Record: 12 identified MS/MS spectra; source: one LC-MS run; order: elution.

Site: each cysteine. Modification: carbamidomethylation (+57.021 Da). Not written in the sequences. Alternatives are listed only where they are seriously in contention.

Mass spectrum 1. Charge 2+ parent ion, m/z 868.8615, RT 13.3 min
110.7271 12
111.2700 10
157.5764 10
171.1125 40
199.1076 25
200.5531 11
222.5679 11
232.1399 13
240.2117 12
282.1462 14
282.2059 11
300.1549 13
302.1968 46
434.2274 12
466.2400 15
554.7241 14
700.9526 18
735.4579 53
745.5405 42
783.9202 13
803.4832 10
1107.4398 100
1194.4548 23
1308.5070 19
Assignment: TPTENSPCSCHYAGR
Chance of being right: 99%
Other candidates: none
Calculated monoisotopic mass: 1735.7043 Da; Share of listed intensity explained: 44%; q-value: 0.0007; Species: Phaeodactylum tricornutum; Order not fixed by the main ion series: T1-P2, N5-S6, P7-H11, Y12-A13, G14-R15
Ions assigned: 232.1399 [y2+], 466.2400 [y4+], 1107.4398 [y9+], 1308.5070 [y11+], 199.1076 [b2+], 300.1549 [b3+], 282.1462 [b3-H2O+], 171.1125 [a2+]

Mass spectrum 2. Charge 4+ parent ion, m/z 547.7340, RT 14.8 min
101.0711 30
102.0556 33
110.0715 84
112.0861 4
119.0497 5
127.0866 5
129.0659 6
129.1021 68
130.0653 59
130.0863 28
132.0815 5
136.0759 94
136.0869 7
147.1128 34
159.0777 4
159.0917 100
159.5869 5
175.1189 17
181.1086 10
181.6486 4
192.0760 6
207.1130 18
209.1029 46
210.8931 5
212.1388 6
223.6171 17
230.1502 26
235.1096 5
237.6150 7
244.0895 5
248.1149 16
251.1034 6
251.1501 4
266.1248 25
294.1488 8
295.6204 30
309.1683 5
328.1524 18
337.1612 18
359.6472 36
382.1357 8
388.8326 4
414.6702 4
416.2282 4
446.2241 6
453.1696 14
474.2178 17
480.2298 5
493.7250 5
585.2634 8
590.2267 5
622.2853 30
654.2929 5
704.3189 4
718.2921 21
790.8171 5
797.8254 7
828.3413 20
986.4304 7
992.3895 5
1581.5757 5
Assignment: GAHAHEDYPTRDDENWM(+15.99)K
Chance of being right: 99%
Other candidates: none
Calculated monoisotopic mass: 2186.9076 Da; Share of listed intensity explained: 73%; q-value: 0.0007; Species: Phaeodactylum tricornutum; Order not fixed by the main ion series: G1-A2, E6-D7, P9-E14
Ions assigned: 147.1128 [y1+], 294.1488 [y2+], 480.2298 [y3+], 654.2929 [y10++], 129.0659 [b2+], 266.1248 [b3+], 337.1612 [b4+], 474.2178 [b5+], 237.6150 [b5++], 718.2921 [b7+], 359.6472 [b7++], 797.8254 [b14++], 129.1021 [y1-H2O+], 130.0863 [y1-NH3+], 230.1502 [y2-CH4SO+], 416.2282 [y3-CH4SO+], 622.2853 [y10-CH4SO++], 248.1149 [b3-H2O+], 585.2634 [b6-H2O+], 101.0711 [a2+], 309.1683 [a4+], 446.2241 [a5+], 181.1086 [AH-CO internal], 209.1029 [AH internal], 382.1357 [HED internal], 453.1696 [AHED internal], 102.0556 [imm. E], 110.0715 [imm. H], 112.0861 [imm. R-NH3], 136.0759 [imm. Y], 159.0917 [imm. W]

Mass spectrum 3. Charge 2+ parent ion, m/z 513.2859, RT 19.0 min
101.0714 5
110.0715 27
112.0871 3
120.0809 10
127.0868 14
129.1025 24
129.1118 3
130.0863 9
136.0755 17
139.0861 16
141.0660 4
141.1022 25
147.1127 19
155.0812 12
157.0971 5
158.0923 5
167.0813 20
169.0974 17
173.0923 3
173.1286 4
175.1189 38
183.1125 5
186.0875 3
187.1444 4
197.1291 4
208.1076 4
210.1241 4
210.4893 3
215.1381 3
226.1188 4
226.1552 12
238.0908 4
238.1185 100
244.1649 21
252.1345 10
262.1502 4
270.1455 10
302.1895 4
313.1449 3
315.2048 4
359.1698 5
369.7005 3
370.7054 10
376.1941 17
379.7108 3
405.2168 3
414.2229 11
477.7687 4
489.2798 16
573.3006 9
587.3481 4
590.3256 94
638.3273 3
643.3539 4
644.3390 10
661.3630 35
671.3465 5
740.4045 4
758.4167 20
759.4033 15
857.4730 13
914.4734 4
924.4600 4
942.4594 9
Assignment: APGSSLPTAPK
Chance of being right: 99%
Other candidates: none
Calculated monoisotopic mass: 1024.5553 Da; Share of listed intensity explained: 20%; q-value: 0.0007; Species: Phaeodactylum tricornutum; Order not fixed by the main ion series: S4-T8
Ions assigned: 147.1127 [y1+], 244.1649 [y2+], 315.2048 [y3+], 857.4730 [y9+], 477.7687 [y10++], 169.0974 [b2+], 226.1188 [b3+], 129.1025 [y1-H2O+], 130.0863 [y1-NH3+], 226.1552 [y2-H2O+], 208.1076 [b3-H2O+], 141.1022 [a2+]

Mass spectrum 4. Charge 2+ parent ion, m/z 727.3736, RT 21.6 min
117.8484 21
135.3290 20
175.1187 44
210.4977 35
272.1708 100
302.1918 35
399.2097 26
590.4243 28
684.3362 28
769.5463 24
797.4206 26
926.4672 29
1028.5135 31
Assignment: IGAGQTELDAVHSR
Chance of being right: 90%
Other candidates: none
Calculated monoisotopic mass: 1452.7321 Da; Share of listed intensity explained: 34%; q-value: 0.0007; Species: Phaeodactylum tricornutum; Order not fixed by the main ion series: I1-T6, D9-V11, H12-S13
Ions assigned: 175.1187 [y1+], 399.2097 [y3+], 684.3362 [y6+], 797.4206 [y7+], 926.4672 [y8+]

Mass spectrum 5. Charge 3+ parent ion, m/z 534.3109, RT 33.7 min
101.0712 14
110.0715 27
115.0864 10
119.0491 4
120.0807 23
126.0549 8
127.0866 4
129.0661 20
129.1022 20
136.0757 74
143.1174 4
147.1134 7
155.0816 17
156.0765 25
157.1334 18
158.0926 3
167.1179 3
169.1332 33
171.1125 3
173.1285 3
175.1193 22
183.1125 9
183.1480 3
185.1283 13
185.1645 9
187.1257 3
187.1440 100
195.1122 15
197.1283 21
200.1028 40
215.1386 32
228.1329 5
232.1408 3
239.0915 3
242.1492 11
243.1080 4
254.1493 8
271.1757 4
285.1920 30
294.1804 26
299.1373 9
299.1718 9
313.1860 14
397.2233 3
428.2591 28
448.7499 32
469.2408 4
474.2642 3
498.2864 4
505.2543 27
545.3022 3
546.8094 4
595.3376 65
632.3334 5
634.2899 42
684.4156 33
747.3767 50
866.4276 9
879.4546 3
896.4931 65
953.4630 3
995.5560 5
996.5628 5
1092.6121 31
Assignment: AGAIVPPVPDKQPVGR
Chance of being right: 99%
Other candidates: none
Calculated monoisotopic mass: 1599.9097 Da; Share of listed intensity explained: 41%; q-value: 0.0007; Species: Phaeodactylum tricornutum; Order not fixed by the main ion series: A1-G2, P9-D10, K11-Q12, P13-V14
Ions assigned: 175.1193 [y1+], 232.1408 [y2+], 428.2591 [y4+], 684.4156 [y6+], 896.4931 [y8+], 448.7499 [y8++], 995.5560 [y9+], 498.2864 [y9++], 1092.6121 [y10+], 546.8094 [y10++], 595.3376 [y11++], 129.0661 [b2+], 200.1028 [b3+], 313.1860 [b4+], 158.0926 [y1-NH3+], 879.4546 [y8-NH3+], 101.0712 [a2+], 285.1920 [a4+], 242.1492 [GAI internal], 254.1493 [PVG internal], 294.1804 [VPP internal], 469.2408 [PDKQ internal], 996.5628 [y9+ iso1]

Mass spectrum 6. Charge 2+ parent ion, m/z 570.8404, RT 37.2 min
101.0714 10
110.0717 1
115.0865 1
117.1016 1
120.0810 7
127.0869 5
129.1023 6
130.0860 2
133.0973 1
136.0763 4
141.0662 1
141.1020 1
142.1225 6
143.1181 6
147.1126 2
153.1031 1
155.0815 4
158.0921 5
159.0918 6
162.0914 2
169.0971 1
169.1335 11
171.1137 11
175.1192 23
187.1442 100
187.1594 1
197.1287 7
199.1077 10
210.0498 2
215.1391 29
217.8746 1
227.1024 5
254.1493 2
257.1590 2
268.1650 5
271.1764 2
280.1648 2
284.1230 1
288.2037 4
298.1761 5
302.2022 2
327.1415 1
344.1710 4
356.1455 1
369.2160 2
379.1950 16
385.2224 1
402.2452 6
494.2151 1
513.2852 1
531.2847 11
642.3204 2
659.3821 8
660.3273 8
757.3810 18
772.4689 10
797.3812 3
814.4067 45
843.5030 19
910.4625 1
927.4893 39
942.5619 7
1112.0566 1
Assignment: LPSAKLDAAVR
Chance of being right: 90%
Other candidates: none
Calculated monoisotopic mass: 1139.6663 Da; Share of listed intensity explained: 16%; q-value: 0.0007; Species: Phaeodactylum tricornutum; Order not fixed by the main ion series: L1-S3, K5-L6, D7-V10
Ions assigned: 175.1192 [y1+], 531.2847 [y5+], 772.4689 [y7+], 843.5030 [y8+], 298.1761 [b3+], 369.2160 [b4+], 158.0921 [y1-NH3+], 257.1590 [y2-NH3+], 513.2852 [y5-H2O+], 280.1648 [b3-H2O+]

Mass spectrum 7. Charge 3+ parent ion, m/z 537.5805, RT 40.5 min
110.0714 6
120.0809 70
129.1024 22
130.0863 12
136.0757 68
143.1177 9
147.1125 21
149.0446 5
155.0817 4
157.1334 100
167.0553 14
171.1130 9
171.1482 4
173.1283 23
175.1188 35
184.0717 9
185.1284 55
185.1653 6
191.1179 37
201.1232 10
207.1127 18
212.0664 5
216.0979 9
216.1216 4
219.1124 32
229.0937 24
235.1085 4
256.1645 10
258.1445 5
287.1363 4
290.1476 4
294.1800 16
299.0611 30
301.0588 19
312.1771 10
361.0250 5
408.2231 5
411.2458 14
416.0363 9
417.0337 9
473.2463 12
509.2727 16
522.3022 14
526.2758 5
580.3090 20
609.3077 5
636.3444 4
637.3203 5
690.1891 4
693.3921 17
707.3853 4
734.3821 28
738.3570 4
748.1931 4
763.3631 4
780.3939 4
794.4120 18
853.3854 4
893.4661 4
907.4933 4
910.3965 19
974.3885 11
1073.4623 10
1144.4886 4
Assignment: ALAFAYGDEM(+15.99)DVHR
Chance of being right: 99%
Other candidates: none
Calculated monoisotopic mass: 1609.7195 Da; Share of listed intensity explained: 42%; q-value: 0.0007; Species: Phaeodactylum tricornutum; Order not fixed by the main ion series: A1-L2, F4-M10
Ions assigned: 175.1188 [y1+], 312.1771 [y2+], 411.2458 [y3+], 526.2758 [y4+], 185.1284 [b2+], 256.1645 [b3+], 609.3077 [y5-CH4SO+], 738.3570 [y6-CH4SO+], 910.3965 [y8-CH4SO+], 1073.4623 [y9-CH4SO+], 157.1334 [a2+], 290.1476 [AFA internal], 110.0714 [imm. H], 120.0809 [imm. F], 136.0757 [imm. Y]

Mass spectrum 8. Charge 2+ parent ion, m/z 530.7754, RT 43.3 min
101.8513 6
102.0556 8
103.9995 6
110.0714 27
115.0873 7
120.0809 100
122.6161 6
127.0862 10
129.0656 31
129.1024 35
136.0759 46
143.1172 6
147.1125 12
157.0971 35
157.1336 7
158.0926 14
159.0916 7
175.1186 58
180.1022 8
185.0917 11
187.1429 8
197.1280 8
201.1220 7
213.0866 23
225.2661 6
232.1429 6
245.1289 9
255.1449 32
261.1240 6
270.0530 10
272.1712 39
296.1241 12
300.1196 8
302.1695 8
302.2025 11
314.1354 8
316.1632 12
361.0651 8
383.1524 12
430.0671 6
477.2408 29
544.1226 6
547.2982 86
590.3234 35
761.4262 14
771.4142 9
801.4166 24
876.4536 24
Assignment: SPDTLPFAGR
Chance of being right: 98%
Other candidates: none
Calculated monoisotopic mass: 1059.5349 Da; Share of listed intensity explained: 51%; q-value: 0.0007; Species: Phaeodactylum tricornutum; Order not fixed by the main ion series: S1-P2, T4-L5, P6-A8
Ions assigned: 175.1186 [y1+], 232.1429 [y2+], 547.2982 [y5+], 761.4262 [y7+], 876.4536 [y8+], 185.0917 [b2+], 300.1196 [b3+], 158.0926 [y1-NH3+], 383.1524 [b4-H2O+], 157.0971 [a2+], 129.0656 [AG internal], 213.0866 [PD internal], 245.1289 [PF internal], 296.1241 [PDT-H2O internal], 314.1354 [PDT internal], 316.1632 [PFA internal], 120.0809 [imm. F]

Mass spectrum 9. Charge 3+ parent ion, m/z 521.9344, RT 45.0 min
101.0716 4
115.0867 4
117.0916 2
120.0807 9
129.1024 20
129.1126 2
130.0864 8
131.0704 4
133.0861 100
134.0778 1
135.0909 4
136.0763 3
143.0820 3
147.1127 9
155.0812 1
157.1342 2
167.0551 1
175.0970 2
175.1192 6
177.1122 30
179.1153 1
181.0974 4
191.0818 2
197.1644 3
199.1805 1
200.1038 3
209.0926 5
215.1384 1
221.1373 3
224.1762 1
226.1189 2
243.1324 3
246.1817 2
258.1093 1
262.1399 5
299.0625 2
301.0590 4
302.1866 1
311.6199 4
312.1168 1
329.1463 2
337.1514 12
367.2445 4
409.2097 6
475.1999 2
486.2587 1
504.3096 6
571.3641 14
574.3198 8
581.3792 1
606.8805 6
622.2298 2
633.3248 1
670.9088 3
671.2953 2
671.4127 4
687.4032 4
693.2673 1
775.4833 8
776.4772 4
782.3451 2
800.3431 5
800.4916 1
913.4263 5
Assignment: AAANM(+15.99)M(+15.99)AALLAQEVK
Chance of being right: 90%
Other candidates: none
Calculated monoisotopic mass: 1562.7797 Da; Share of listed intensity explained: 19%; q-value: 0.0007; Species: Phaeodactylum tricornutum; Order not fixed by the main ion series: A3-M5, A11-E13
Ions assigned: 147.1127 [y1+], 246.1817 [y2+], 574.3198 [y5+], 687.4032 [y6+], 800.4916 [y7+], 143.0820 [b2+], 475.1999 [b5+], 622.2298 [b6+], 693.2673 [b7+], 129.1024 [y1-H2O+], 130.0864 [y1-NH3+], 486.2587 [y4-NH3+], 115.0867 [a2+], 101.0716 [imm. Q]
Probable co-eluting peptide: KLEFDFDK, charge 2, m/z 521.27; its peaks: 262.1399 [y2+], 409.2097 [y3+], 633.3248 [b5+], 800.3431 [y6+], 913.4263 [y7+]

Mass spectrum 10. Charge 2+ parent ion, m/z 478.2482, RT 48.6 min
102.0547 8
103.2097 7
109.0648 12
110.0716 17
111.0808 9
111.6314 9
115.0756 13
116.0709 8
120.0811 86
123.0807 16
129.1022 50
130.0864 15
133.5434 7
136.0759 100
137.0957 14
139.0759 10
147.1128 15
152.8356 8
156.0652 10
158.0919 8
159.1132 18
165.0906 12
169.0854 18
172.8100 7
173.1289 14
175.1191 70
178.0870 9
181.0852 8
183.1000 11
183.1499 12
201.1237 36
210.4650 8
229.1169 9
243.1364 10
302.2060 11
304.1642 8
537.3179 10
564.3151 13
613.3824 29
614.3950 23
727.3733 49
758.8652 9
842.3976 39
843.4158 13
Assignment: IDYFIER
Chance of being right: 98%
Other candidates: none
Calculated monoisotopic mass: 954.4811 Da; Share of listed intensity explained: 49%; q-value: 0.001; Species: Phaeodactylum tricornutum; Order not fixed by the main ion series: F4-I5
Ions assigned: 175.1191 [y1+], 304.1642 [y2+], 564.3151 [y4+], 727.3733 [y5+], 842.3976 [y6+], 229.1169 [b2+], 158.0919 [y1-NH3+], 201.1237 [a2+], 102.0547 [imm. E], 120.0811 [imm. F], 136.0759 [imm. Y]

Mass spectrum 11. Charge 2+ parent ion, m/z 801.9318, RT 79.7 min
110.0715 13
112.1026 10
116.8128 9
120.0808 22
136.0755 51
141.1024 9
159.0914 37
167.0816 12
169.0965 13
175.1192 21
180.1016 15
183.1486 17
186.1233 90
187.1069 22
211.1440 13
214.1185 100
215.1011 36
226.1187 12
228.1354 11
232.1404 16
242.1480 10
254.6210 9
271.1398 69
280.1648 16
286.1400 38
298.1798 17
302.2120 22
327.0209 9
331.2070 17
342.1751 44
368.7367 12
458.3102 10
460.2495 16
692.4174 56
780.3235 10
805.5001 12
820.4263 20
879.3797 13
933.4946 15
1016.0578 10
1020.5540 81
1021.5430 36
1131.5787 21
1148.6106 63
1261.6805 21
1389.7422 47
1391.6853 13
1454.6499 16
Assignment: NVGAIQSLNFVEVGR
Chance of being right: 99%
Other candidates: none
Calculated monoisotopic mass: 1601.8526 Da; Share of listed intensity explained: 56%; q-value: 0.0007; Species: Phaeodactylum tricornutum; Order not fixed by the main ion series: N1-V2, S7-L8, N9-V11
Ions assigned: 175.1192 [y1+], 232.1404 [y2+], 331.2070 [y3+], 460.2495 [y4+], 820.4263 [y7+], 1020.5540 [y9+], 1148.6106 [y10+], 1261.6805 [y11+], 1389.7422 [y13+], 214.1185 [b2+], 271.1398 [b3+], 342.1751 [b4+], 1131.5787 [y10-NH3+], 186.1233 [a2+], 228.1354 [LN internal], 242.1480 [IQ internal], 286.1400 [EVG internal], 120.0808 [imm. F]

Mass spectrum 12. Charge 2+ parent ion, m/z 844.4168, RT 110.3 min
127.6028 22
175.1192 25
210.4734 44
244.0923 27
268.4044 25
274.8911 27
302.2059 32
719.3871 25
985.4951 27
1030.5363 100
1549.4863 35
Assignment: NEWEVPVDLFFHR
Chance of being right: 90%
Other candidates: none
Calculated monoisotopic mass: 1686.8154 Da; Share of listed intensity explained: 45%; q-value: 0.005; Species: Phaeodactylum tricornutum; Order not fixed by the main ion series: N1-E2, W3-V5, P6-D8, L9-H12
Ions assigned: 175.1192 [y1+], 719.3871 [y5+], 1030.5363 [y8+], 244.0923 [b2+]

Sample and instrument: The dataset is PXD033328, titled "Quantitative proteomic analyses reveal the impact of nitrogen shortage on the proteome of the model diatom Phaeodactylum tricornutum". Source species: Phaeodactylum tricornutum. The study provides a reference proteome of the model diatom Phaeodactylum tricornutum under nitrogen shortage. Cells were grown for 7 days in triplicate flasks in nitrogen-rich (10N10P) or nitrate-free (00N10P) artificial seawater medium, and proteomes were compared by label-free quantitative proteomics. Digestion was done with trypsin. Peptides were fragmented with HCD and the spectra were recorded on Q Exactive HF.